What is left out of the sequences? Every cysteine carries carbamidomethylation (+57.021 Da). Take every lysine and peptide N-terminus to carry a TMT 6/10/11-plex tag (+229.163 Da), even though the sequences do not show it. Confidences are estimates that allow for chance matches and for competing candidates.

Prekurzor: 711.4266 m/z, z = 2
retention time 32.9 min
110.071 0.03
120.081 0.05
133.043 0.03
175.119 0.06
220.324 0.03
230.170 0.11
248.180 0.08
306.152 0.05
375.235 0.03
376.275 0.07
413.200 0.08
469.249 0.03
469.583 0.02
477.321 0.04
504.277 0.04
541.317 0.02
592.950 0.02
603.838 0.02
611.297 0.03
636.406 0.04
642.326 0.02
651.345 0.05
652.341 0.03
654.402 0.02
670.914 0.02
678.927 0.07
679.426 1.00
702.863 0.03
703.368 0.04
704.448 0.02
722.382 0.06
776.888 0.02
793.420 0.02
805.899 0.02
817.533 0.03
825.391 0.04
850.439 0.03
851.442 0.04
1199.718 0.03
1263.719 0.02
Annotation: 230.170 -> whole tag; 376.275 -> y1; 477.321 -> y2; 541.317 -> b3-CH4SO; 654.402 -> b4-CH4SO; 679.426 -> prec-CH4SO 2+; 704.448 -> y4; 817.533 -> y5
Assignment: M(+15.99)EVINITK (90%)
Mods: oxidation on M1; Monoisotopic mass: 1420.8365 Da; Mass error: +1.5 ppm; Explained intensity: 53%; Cleavages seen: 4 of 7; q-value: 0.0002; Neutral mass: 1420.839 Da

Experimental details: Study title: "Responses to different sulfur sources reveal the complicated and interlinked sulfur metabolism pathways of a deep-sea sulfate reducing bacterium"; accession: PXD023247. Source species: Oceanidesulfovibrio marinus. Sample details: run type: fraction series; strain: CS1; material: cells. The enzyme used for digestion was trypsin. The mass spectrometer used was Q Exactive Plus, with HCD as the fragmentation method.